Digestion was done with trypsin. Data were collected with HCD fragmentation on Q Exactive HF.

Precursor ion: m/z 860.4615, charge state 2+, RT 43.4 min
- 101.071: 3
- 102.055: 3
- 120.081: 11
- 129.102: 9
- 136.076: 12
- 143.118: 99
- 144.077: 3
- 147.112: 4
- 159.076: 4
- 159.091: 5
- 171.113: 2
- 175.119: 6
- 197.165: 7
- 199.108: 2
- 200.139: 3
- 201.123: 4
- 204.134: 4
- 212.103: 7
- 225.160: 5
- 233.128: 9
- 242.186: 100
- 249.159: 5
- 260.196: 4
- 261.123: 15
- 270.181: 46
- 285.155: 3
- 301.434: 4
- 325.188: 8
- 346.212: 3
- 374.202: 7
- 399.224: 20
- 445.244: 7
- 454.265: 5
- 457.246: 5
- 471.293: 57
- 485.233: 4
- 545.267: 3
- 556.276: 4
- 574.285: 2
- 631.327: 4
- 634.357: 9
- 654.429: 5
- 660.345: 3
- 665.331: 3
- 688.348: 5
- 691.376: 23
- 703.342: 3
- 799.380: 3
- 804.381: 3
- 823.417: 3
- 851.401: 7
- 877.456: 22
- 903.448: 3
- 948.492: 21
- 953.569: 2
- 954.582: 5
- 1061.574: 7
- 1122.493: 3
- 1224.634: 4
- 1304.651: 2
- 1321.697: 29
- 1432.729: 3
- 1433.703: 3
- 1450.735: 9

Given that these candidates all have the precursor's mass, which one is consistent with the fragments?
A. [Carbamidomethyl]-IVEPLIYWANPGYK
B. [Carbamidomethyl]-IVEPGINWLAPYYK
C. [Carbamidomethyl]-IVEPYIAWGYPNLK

The answer is C, [Carbamidomethyl]-IVEPYIAWGYPNLK. Ion types: b and y; matched: 8 for A, 7 for B and 14 for C.

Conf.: very likely
Fragment annotation: {"102.055": "E immonium", "129.102": "y1-18", "136.076": "Y immonium", "143.118": "a1", "147.112": "y1", "159.091": "W immonium", "171.113": "b1", "212.103": "int PN", "233.128": "int PY-28", "242.186": "a2", "260.196": "y2", "261.123": "int PY", "270.181": "b2", "325.188": "int PNL", "399.224": "b3", "445.244": "int PYIA", "454.265": "y4-17", "471.293": "y4", "631.327": "int PYIAW", "634.357": "y5", "688.348": "int PYIAWG", "691.376": "y6", "877.456": "y7", "948.492": "y8", "1061.574": "y9", "1224.634": "y10", "1321.697": "y11", "1432.729": "y12-18", "1433.703": "y12-17", "1450.735": "y12"}